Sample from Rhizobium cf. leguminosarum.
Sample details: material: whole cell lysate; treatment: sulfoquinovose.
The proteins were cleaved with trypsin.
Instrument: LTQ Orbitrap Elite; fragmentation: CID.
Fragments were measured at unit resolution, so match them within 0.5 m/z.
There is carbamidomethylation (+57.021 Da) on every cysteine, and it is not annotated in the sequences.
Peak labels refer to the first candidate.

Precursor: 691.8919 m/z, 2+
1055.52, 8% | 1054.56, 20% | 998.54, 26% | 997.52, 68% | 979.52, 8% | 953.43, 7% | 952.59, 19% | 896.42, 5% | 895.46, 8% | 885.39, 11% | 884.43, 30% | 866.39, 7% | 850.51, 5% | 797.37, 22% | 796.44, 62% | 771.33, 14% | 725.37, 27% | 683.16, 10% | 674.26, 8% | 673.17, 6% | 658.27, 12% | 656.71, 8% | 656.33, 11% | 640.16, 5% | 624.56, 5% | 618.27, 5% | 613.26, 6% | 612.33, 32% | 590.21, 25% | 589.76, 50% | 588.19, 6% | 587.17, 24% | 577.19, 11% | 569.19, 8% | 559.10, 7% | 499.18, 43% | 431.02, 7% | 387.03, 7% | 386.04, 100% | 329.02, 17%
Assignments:
329.02 → y3
386.04 → y4
499.18 → y5
612.33 → y6
725.37 → y7
796.44 → y8
895.46 → y9
952.59 → y10
589.76 → y12^2
618.27 → y13^2
431.02 → b4
587.17 → b6
658.27 → b7
771.33 → b8
884.43 → b9
997.52 → b10
1054.56 → b11
569.19 → b6-H2O
640.16 → b7-H2O
866.39 → b9-H2O
979.52 → b10-H2O
559.10 → a6
683.16 → precursor-H2O^2
387.03 → y4+i
588.19 → b6+i
613.26 → y6+i
797.37 → y8+i
885.39 → b9+i
896.42 → y9+i
953.43 → y10+i
998.54 → b10+i
1055.52 → b11+i
Best candidate: FGPEGVALLLGPGR, 99%
Molecular formula: C64H103N17O17 | Theoretical neutral mass: 1381.7718 Da | Intensity explained: 89% | Backbone bonds with an ion: 10 of 13 | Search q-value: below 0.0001 | Order not shown by the fragments: P3-E4, P12-R14